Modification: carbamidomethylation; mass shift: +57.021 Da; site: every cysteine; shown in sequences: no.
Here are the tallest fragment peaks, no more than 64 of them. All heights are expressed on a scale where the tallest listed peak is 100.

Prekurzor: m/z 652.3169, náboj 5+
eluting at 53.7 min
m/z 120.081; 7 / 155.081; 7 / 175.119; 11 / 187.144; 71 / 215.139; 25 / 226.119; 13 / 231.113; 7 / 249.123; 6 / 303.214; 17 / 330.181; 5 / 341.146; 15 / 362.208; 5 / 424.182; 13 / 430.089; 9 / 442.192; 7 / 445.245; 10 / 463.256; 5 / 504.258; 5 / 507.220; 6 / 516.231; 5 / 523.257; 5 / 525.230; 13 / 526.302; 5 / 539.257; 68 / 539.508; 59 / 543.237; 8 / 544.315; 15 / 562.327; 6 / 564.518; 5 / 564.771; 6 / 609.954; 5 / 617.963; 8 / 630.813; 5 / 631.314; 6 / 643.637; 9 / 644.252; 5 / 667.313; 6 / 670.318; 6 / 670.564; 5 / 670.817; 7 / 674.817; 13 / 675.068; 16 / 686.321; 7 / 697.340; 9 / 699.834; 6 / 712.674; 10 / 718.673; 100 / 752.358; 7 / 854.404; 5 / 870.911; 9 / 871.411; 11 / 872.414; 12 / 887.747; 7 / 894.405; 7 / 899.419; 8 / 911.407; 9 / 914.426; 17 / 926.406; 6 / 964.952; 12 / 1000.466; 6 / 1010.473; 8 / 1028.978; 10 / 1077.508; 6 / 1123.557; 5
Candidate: TIFTVPQDTTPGATSN[Deamidated]DLHHLVSVM[Oxidation]CDKR
Match confidence: 75%
Competing matches: none of these [25%]
Assigned peaks: 120.081 -> immonium F; 155.081 -> int(PG); 175.119 -> y1; 187.144 -> a2; 215.139 -> b2; 226.119 -> int(PQ); 231.113 -> int(FT-H2O); 249.123 -> int(FT); 303.214 -> y2; 341.146 -> int(PQD); 362.208 -> b3; 442.192 -> int(PQDT); 445.245 -> b4-H2O; 463.256 -> b4; 504.258 -> y12(3+); 543.237 -> int(PQDTT); 544.315 -> b5-H2O; 562.327 -> b5; 609.954 -> y15(3+); 630.813 -> y10(2+); 631.314 -> y10(2+) isotope; 643.637 -> y16(3+); 667.313 -> y17(3+); 686.321 -> y18(3+); 718.673 -> y19(3+); 752.358 -> y20(3+); 870.911 -> y14(2+); 871.411 -> y14(2+) isotope; 899.419 -> y24(3+); 911.407 -> y7; 914.426 -> y15(2+); 964.952 -> y16(2+); 1000.466 -> y17(2+); 1010.473 -> y8; 1028.978 -> y18(2+); 1077.508 -> y19(2+); 1123.557 -> y9

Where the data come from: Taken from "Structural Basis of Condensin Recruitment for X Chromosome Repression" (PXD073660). The sample was obtained from Caenorhabditis elegans. The enzyme used for digestion was trypsin. The instrument used was Orbitrap Ascend.